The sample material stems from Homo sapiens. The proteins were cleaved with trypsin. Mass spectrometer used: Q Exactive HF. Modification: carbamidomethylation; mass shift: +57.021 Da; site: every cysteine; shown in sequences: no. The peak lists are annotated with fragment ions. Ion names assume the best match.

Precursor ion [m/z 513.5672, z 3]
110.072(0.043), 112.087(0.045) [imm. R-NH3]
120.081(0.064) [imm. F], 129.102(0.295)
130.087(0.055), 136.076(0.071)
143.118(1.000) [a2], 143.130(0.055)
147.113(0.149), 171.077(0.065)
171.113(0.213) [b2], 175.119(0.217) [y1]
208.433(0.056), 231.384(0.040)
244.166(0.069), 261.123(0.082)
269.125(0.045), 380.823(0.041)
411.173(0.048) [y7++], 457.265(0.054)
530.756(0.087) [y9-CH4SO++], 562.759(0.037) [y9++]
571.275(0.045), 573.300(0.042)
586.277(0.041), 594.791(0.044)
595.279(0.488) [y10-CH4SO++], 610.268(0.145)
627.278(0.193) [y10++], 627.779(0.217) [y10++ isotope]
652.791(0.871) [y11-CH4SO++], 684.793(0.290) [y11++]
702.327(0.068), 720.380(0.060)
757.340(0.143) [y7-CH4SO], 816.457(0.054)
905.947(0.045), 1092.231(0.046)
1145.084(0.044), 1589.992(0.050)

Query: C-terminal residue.
Arginine, i.e. R.

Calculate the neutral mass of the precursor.
Evaluating 3 × (m/z − 1.00728) gives 1537.680 Da.

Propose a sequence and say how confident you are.
AVDERFPGCM(ox)QGR, probability 99%

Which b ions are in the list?
b2.